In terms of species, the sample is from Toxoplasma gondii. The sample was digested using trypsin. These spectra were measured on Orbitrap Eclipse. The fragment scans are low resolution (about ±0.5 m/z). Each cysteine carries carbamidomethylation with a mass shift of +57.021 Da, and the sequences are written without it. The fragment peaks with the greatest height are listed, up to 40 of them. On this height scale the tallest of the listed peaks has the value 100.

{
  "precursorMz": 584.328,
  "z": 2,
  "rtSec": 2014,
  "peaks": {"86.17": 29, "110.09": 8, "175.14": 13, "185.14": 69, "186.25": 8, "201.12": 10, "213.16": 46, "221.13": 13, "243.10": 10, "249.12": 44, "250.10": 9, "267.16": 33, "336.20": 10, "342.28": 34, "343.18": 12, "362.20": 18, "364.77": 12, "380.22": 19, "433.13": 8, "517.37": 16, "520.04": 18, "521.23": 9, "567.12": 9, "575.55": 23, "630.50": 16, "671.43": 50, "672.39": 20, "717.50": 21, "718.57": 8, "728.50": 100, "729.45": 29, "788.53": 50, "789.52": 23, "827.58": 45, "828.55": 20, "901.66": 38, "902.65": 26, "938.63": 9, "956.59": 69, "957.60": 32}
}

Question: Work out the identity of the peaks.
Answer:
175.14: y1
517.37: y5
630.50: y6
717.50: y7
788.53: y8
901.66: y9
520.04: y10^2+
267.16: b2
380.22: b3
249.12: b2-H2O
362.20: b3-H2O
433.13: b4-H2O
575.55: precursor-H2O^2+
86.17: immonium L/I
110.09: immonium H
718.57: y7 isotope
789.52: y8 isotope
902.65: y9 isotope

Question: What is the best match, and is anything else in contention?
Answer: EHLASLALASR
Probability correct: 0.99

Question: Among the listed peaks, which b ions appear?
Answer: b2 and b3.